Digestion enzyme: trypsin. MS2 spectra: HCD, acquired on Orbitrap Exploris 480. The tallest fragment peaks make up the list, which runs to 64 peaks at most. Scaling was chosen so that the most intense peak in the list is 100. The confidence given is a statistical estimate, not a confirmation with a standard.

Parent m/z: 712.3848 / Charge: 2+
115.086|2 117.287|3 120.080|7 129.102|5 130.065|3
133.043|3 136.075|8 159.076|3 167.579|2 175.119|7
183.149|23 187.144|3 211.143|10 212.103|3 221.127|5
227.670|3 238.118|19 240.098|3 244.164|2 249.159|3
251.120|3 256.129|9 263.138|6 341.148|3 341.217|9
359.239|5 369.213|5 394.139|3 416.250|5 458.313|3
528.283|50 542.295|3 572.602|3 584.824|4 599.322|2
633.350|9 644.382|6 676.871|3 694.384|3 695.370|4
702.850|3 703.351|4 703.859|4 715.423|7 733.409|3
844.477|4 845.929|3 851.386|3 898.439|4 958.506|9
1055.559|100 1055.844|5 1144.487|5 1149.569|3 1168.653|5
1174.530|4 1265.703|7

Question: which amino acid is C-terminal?
R, arginine.

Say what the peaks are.
159.076 is b2; 175.119 is y1; 183.149 is internal PL-CO; 211.143 is internal PL; 212.103 is internal PN; 238.118 is b3-H2O; 256.129 is b3; 341.148 is internal PNE; 341.217 is a4; 359.239 is y3; 369.213 is b4; 458.313 is y4; 528.283 is y9++; 584.824 is y10++; 633.350 is y11++; 644.382 is y5; 676.871 is y12++; 715.423 is y6; 844.477 is y7; 958.506 is y8; 1055.559 is y9; 1168.653 is y10; 1265.703 is y11

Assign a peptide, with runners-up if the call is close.
ASPLPNEAWVALR, probability 99%

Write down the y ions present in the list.
y1, y3, y4, y5, y6, y7, y8, y9, y10, y11 and y12.

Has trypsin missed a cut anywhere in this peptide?
No missed cleavages.

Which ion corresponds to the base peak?
m/z 1055.559 is due to y9, that is, the last 9 residues (PNEAWVALR), charge 1+.